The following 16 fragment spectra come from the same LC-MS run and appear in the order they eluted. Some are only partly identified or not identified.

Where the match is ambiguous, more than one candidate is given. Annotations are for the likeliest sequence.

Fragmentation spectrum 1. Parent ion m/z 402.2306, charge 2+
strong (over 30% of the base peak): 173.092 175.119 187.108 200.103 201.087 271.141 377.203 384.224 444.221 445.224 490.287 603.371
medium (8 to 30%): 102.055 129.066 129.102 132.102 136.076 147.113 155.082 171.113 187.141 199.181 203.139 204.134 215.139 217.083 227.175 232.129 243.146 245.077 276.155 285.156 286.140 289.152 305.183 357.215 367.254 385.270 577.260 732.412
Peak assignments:
m/z 147.113: y_1 +K
m/z 276.155: y_2 +E
m/z 377.203: y_3 +T
m/z 490.287: y_4 +I
m/z 603.371: y_5 +I
m/z 732.412: y_6 +E
m/z 201.087: b_2 +AE
m/z 129.102: y_1-H2O
m/z 173.092: a_2
m/z 102.055: E immonium
Likeliest peptide: AEIITEK (95%)
Elemental formula: C35H62N8O13
Bond coverage: 6 of 6
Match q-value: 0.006
Order not fixed by the main ion series: none

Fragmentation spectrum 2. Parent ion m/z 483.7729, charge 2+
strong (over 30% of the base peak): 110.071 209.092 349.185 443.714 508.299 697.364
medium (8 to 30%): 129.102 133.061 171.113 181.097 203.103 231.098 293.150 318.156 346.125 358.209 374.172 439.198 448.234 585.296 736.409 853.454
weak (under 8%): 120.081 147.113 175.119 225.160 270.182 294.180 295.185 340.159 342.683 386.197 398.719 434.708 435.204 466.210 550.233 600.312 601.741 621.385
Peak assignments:
m/z 147.113: y_1 +K
m/z 358.209: y_4 +PGG
m/z 600.312: y_6 +NQ
m/z 697.364: y_7 +P
m/z 349.185: y_7(2+)
m/z 398.719: y_8(2+) +V
m/z 853.454: y_9 +G
m/z 171.113: b_2 +IG
m/z 270.182: b_3 +V
m/z 129.102: y_1-H2O
m/z 340.159: internal PNQ
Likeliest peptide: IGVPNQPGGK (95%)
Elemental formula: C42H71N13O13
Bond coverage: 6 of 9
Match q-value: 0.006
Order not fixed by the main ion series: N5-Q6, P7-G9

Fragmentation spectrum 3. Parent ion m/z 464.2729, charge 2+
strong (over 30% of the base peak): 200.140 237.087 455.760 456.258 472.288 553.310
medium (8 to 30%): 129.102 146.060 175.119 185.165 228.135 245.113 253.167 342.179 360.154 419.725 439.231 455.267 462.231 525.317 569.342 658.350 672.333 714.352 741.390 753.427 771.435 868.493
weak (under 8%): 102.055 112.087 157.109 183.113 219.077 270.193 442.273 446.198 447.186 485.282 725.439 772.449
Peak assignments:
m/z 175.119: y_1 +R
m/z 472.288: y_4 +LPS
m/z 658.350: y_6 +AD
m/z 771.435: y_7 +L
m/z 270.193: b_2 +RL
m/z 456.258: b_4 +AD
m/z 569.342: b_5 +L
m/z 753.427: b_7 +PS
m/z 157.109: y_1-H2O
m/z 342.179: y_3-NH3
m/z 228.135: y_4-NH3(2+)
m/z 253.167: b_2-NH3
m/z 439.231: b_4-NH3
m/z 455.267: prec-H2O(2+)
m/z 455.760: prec-NH3(2+)
m/z 112.087: R-NH3 immonium
Likeliest peptide: RLADLPSR (90%)
Elemental formula: C39H70N14O12
Bond coverage: 5 of 7
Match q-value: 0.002
Order not fixed by the main ion series: A3-D4, P6-S7

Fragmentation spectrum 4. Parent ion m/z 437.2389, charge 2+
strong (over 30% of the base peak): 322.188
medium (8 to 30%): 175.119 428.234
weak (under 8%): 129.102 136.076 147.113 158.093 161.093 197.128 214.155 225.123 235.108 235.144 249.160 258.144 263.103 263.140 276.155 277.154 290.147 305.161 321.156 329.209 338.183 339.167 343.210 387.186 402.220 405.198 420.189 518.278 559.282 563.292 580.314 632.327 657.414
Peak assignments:
m/z 147.113: y_1 +K
m/z 276.155: y_2 +E
m/z 405.198: y_3 +E
m/z 518.278: y_4 +L
m/z 632.327: y_5 +N
m/z 129.102: y_1-H2O
m/z 258.144: y_2-H2O
m/z 387.186: y_3-H2O
m/z 225.123: b_2-NH3
m/z 338.183: b_3-H2O
m/z 339.167: b_3-NH3
m/z 580.314: b_5-H2O
m/z 214.155: a_2
m/z 428.234: prec-H2O(2+)
Likeliest peptide: QLNLEEK (95%)
Elemental formula: C37H64N10O14
Bond coverage: 5 of 6
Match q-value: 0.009
Order not fixed by the main ion series: Q1-L2

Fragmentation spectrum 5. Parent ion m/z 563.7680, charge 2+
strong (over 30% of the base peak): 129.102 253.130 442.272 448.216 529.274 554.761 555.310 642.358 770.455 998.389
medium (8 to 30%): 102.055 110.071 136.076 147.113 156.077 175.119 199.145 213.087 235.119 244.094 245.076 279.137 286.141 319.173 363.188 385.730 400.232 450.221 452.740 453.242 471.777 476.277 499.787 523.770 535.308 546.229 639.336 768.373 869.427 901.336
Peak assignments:
m/z 147.113: y_1 +K
m/z 363.188: y_3 +SE
m/z 476.277: y_4 +L
m/z 639.336: y_5 +Y
m/z 768.373: y_6 +E
m/z 869.427: y_7 +T
m/z 129.102: y_1-H2O
m/z 554.761: prec-H2O(2+)
m/z 102.055: E immonium
m/z 136.076: Y immonium
Likeliest peptide: QETEYLSEK (95%)
Elemental formula: C48H75N11O20
Bond coverage: 6 of 8
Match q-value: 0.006
Order not fixed by the main ion series: Q1-E2, S7-E8

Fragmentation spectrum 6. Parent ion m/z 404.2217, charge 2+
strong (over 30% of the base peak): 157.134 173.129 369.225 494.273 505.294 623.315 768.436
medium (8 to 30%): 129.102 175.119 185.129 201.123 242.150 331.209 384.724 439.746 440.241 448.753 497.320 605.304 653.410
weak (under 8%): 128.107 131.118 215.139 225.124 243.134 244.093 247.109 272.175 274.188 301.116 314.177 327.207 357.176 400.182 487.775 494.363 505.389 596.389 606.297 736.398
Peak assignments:
m/z 175.119: y_1 +R
m/z 274.188: y_2 +V
m/z 331.209: y_3 +G
m/z 494.273: y_4 +Y
m/z 623.315: y_5 +E
m/z 736.398: y_6 +L
m/z 185.129: b_2 +AL
m/z 605.304: y_5-H2O
m/z 157.134: a_2
m/z 215.139: internal LE-CO
m/z 225.124: internal LE-H2O
m/z 243.134: internal LE
Likeliest peptide: ALEYGVR (98%)
Elemental formula: C36H58N10O11
Bond coverage: 6 of 6
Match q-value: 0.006
Order not fixed by the main ion series: none

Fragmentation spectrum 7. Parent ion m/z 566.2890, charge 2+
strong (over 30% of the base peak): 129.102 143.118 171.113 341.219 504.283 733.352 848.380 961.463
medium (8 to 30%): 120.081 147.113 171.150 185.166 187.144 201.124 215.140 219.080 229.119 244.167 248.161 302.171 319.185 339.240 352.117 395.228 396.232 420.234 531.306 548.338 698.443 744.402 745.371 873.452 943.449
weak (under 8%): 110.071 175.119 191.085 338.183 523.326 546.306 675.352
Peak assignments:
m/z 147.113: y_1 +K
m/z 244.167: y_2 +P
m/z 341.219: y_3 +P
m/z 504.283: y_4 +Y
m/z 733.352: y_7 +GGD
m/z 848.380: y_8 +D
m/z 961.463: y_9 +L
m/z 171.113: b_2 +AV
m/z 129.102: y_1-H2O
m/z 943.449: y_9-H2O
m/z 143.118: a_2
m/z 201.124: internal LD-CO
m/z 229.119: internal LD
Likeliest peptide: AVLDGGDYPPK (99%)
Elemental formula: C51H78N12O17
Bond coverage: 7 of 10
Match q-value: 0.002
Order not fixed by the main ion series: A1-V2, G5-D7

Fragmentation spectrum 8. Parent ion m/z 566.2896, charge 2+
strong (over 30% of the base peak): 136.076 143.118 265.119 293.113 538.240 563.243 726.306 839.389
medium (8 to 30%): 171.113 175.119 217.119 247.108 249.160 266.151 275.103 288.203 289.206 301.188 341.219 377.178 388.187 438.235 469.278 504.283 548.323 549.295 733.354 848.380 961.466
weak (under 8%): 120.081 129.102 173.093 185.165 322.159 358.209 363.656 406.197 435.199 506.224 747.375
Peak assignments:
m/z 341.219: y_3 +PPK
m/z 504.283: y_4 +Y
m/z 733.354: y_7 +GGD
m/z 848.380: y_8 +D
m/z 961.466: y_9 +L
m/z 171.113: b_2 +AV
m/z 129.102: y_1-H2O
m/z 438.235: b_5-H2O
m/z 143.118: a_2
m/z 136.076: Y immonium
Likeliest peptide: AVLDGGDYPPK (90%)
Elemental formula: C51H78N12O17
Bond coverage: 5 of 10
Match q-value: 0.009
Order not fixed by the main ion series: A1-V2, G5-D7, P9-K11

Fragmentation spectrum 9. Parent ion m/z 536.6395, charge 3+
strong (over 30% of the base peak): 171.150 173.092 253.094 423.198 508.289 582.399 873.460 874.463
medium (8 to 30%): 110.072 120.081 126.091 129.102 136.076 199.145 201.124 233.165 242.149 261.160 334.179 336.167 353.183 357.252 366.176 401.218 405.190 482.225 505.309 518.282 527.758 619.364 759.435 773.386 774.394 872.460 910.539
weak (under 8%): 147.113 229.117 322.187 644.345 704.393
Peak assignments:
m/z 147.113: y_1 +K
m/z 357.252: y_3 +PI
m/z 582.399: y_5 +PK
m/z 910.539: y_8 +DNV
m/z 505.309: y_9(2+) +V
m/z 619.364: y_11(2+) +EV
m/z 129.102: y_1-H2O
m/z 353.183: b_3-H2O
m/z 482.225: b_4-H2O
m/z 173.092: a_2
m/z 126.091: K(ac)-NH3 immonium
Likeliest peptide: EAK[+42.0106]EVVDNVPKPIK (85%)
Elemental formula: C72H122N18O23
Bond coverage: 6 of 13
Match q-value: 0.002
Order not fixed by the main ion series: E1-K3, E4-V5, D7-V9, P10-K11, P12-I13

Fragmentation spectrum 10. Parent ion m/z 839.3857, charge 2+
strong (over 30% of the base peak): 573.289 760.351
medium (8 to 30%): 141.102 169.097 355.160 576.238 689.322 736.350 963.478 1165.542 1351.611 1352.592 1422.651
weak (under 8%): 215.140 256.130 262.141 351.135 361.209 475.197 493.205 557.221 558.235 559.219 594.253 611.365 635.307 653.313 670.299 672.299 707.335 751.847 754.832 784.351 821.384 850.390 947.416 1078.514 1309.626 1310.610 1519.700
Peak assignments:
m/z 262.141: y_2 +DK
m/z 361.209: y_3 +V
m/z 573.289: y_5 +PD
m/z 736.350: y_6 +Y
m/z 850.390: y_7 +N
m/z 963.478: y_8 +L
m/z 1078.514: y_9 +D
m/z 1165.542: y_10 +S
m/z 1351.611: y_12 +GE
m/z 1422.651: y_13 +A
m/z 1519.700: y_14 +P
m/z 760.351: y_14(2+)
m/z 256.130: b_3 +SAP
m/z 751.847: y_14-NH3(2+)
m/z 141.102: internal AP-CO
m/z 169.097: internal AP
m/z 355.160: internal PAGE
m/z 557.221: internal PAGESD
Likeliest peptide: SAPAGESDLNYPDVDK (99%)
Elemental formula: C71H108N18O29
Bond coverage: 11 of 15
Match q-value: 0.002
Order not fixed by the main ion series: S1-A2, G5-E6, P12-D13, D15-K16

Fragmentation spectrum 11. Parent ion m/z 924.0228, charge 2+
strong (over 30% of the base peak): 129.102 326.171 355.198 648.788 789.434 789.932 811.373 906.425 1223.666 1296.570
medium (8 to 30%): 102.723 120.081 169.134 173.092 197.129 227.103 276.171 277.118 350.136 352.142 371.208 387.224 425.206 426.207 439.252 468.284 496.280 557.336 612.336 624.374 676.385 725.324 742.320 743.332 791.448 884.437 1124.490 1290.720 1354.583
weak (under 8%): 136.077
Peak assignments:
m/z 557.336: y_5
m/z 1223.666: y_12
m/z 612.336: y_12(2+)
m/z 676.385: y_13(2+) +K
m/z 789.434: y_15(2+) +PE
m/z 496.280: b_5
m/z 624.374: b_6 +K
m/z 1290.720: b_13
m/z 129.102: a_2
m/z 468.284: a_5
m/z 355.198: internal PEK
m/z 789.932: y_15(2+) isotope
Likeliest peptide: VGLPEKPPSTVANPEALK (60%)

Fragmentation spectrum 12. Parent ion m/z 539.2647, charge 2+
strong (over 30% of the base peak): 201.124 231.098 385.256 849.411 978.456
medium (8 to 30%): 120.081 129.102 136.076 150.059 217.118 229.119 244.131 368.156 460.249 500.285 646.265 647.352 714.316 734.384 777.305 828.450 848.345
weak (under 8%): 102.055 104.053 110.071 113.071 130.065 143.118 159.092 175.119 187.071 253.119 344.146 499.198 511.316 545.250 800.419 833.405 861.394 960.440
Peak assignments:
m/z 175.119: y_1 +R
m/z 385.256: y_3 +PI
m/z 500.285: y_4 +D
m/z 647.352: y_5 +F
m/z 734.384: y_6 +S
m/z 849.411: y_7 +D
m/z 978.456: y_8 +E
m/z 229.119: b_2 +VE
m/z 344.146: b_3 +D
m/z 960.440: y_8-H2O
m/z 201.124: a_2
m/z 102.055: E immonium
m/z 120.081: F immonium
Likeliest peptide: VEDSFDPIR (99%)
Elemental formula: C47H72N12O17
Bond coverage: 7 of 8
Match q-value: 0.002
Order not fixed by the main ion series: P7-I8

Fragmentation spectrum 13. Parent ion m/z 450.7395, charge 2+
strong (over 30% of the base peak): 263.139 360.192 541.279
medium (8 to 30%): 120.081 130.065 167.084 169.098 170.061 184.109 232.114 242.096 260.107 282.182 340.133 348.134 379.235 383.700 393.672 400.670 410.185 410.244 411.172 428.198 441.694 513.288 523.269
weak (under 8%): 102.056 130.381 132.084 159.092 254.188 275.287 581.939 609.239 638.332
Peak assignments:
m/z 263.139: y_2 +PF
m/z 360.192: y_3 +P
m/z 260.107: b_2 +QM
m/z 428.198: b_4 +PA
m/z 541.279: b_5 +L
m/z 638.332: b_6 +P
m/z 242.096: b_2-H2O
m/z 340.133: b_3-NH3
m/z 410.185: b_4-H2O
m/z 411.172: b_4-NH3
m/z 523.269: b_5-H2O
m/z 232.114: a_2
m/z 513.288: a_5
m/z 169.098: internal PA
m/z 282.182: internal PAL
m/z 379.235: internal PALP
m/z 120.081: F immonium
Likeliest peptide: QMPALPPF (70%)

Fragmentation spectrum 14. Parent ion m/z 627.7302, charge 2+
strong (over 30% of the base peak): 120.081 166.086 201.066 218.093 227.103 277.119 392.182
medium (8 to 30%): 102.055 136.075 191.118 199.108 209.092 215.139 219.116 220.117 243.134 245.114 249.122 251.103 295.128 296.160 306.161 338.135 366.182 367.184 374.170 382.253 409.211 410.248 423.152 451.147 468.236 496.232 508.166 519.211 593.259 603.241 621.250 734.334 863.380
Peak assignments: no ion series assigned
Likeliest peptide: none found

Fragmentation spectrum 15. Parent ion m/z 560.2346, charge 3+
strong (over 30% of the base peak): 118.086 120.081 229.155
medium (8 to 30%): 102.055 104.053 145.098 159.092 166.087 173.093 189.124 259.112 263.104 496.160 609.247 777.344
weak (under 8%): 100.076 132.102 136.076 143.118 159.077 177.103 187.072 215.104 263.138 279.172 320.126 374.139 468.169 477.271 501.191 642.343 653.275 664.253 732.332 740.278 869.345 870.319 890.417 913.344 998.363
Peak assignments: no ion series assigned
Likeliest peptide: no peptide assigned

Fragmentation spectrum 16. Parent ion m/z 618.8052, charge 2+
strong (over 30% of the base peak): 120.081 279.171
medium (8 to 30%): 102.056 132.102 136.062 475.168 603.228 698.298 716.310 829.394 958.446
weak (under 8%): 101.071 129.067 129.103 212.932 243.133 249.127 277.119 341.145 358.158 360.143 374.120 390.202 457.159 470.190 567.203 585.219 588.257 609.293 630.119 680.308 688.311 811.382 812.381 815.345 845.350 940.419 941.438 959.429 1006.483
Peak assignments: no ion series assigned
Likeliest peptide: unassigned

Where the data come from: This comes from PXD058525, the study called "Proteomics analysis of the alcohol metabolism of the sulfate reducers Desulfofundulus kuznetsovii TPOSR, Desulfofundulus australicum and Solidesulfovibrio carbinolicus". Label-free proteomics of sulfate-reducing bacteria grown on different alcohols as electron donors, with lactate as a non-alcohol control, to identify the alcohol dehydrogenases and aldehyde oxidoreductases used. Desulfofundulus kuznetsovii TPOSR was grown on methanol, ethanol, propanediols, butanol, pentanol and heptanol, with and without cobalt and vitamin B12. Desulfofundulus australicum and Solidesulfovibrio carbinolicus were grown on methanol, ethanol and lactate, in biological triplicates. Mid-exponential cells pelleted, sonicated, reduced (DTT), urea-denatured, acrylamide-alkylated, protein aggregation capture on magnetic beads, on-bead trypsin digestion, C8 cleanup; label-free nLC-MS/MS on Orbitrap Exploris 480. Experimental condition: organism: Desulfofundulus kuznetsovii; strain: TPOSR; material: cells; genotype: wild type; treatment: electron donor: lactate (control); dose: 20 mM; time: mid-exponential phase; setting: 55 °C. The proteins had been digested by trypsin. Instrument and fragmentation method: Orbitrap Exploris 480, HCD.